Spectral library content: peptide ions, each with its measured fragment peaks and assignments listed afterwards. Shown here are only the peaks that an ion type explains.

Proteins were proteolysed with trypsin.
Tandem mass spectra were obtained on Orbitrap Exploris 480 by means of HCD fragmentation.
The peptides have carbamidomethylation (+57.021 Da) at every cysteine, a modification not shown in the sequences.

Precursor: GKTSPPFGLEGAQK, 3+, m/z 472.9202
120.081 64 Imm-F
129.066 6 int GA
129.102 51 y1-H2O
130.086 10 y1-NH3
143.118 34 int GL-CO
147.113 17 y1
171.113 14 int GL
186.124 11 b2
200.103 6 int AQ
215.139 5 int LE-CO
227.126 14 b5-H2O^2
236.131 45 b5^2
243.133 6 int LE
257.125 10 int GAQ
257.161 13 y2-H2O
258.145 25 y2-NH3
275.171 16 y2
275.652 17 b6-H2O^2
284.658 32 b6^2
346.208 10 y3
356.193 12 b4-H2O
374.203 39 b4
386.166 6 int EGAQ
403.229 61 y4
453.246 22 b5-H2O
471.255 54 b5
514.261 20 y5-H2O
522.278 14 y10^2
532.272 67 y5
568.308 14 b6
645.357 18 y6
684.367 5 y7-H2O
702.377 100 y7
754.389 9 b8-H2O
772.398 27 b8
849.445 33 y8
946.499 11 y9
How sure: 0.99

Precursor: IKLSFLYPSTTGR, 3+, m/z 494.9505
120.081 13 Imm-F
136.075 100 Imm-Y
157.097 6 int PS-CO
158.092 2 y1-NH3
167.081 1 int PS-H2O
175.119 5 y1
185.092 6 int PS
215.113 2 y2-NH3
232.140 2 y2
233.164 2 int FL-CO
235.107 3 int SF
242.186 3 b2
261.159 1 int FL
309.663 37 y6^2
316.161 2 y3-NH3
330.181 7 int LSF-H2O
333.188 5 y3
348.191 11 int LSF
355.270 3 b3
391.195 2 y7^2
434.235 16 y4
461.274 5 int LSFL
476.286 2 int KLSF
503.257 3 y5-H2O
511.254 2 int SFLY
521.267 43 y5
561.377 3 a5
571.360 2 b5-H2O
589.370 13 b5
600.309 12 y6-H2O
618.319 95 y6
674.460 4 a6
684.443 2 b6-H2O
702.454 14 b6
781.379 6 y7
837.521 1 a7
865.518 4 b7
How sure: 0.98

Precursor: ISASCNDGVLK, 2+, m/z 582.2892
129.102 16 y1-H2O
130.086 7 y1-NH3
131.081 23 int SA-CO
133.043 5 Imm-C(cam)
147.112 23 y1
159.076 19 int SA
173.128 47 a2
183.112 39 b2-H2O
201.123 38 b2
248.069 5 int SC
254.150 19 b3-H2O
260.197 20 y2
287.099 3 int NDG
359.265 3 y3
386.166 3 int NDGV
403.196 6 y7^2
416.286 28 y4
446.712 16 y8^2
473.225 5 y9-H2O^2
482.227 3 y9^2
516.741 5 y10-H2O^2
531.310 9 y5
645.357 20 y6
805.386 31 y7
892.416 72 y8
945.443 5 y9-H2O
963.453 65 y9
1032.477 10 y10-H2O
1050.486 100 y10
How sure: 0.99

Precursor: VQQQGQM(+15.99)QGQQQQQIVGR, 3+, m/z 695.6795
175.119 50 y1
211.108 17 b2-NH3
228.134 63 b2
232.140 100 y2
314.146 24 int QQG
331.208 60 y3
356.193 19 b3
444.293 38 y4
484.252 19 b4
572.351 43 y5
669.332 15 b6
700.411 63 y6
811.440 23 y7-NH3
828.467 40 y7
939.501 15 y8-NH3
956.526 51 y8
1141.602 35 y10
How sure: 0.99

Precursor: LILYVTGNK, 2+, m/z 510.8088
129.102 18 y1-H2O
130.086 8 y1-NH3
136.076 16 Imm-Y
147.113 13 y1
172.072 6 int GN
199.180 100 a2
227.175 46 b2
244.130 6 y2-NH3
249.160 15 int LY-CO
261.155 9 y2
263.140 8 int YV
277.155 10 int LY
318.177 14 y3
340.260 6 b3
419.225 32 y4
518.294 20 y5
681.358 29 y6
794.440 54 y7
907.522 12 y8
How sure: 0.99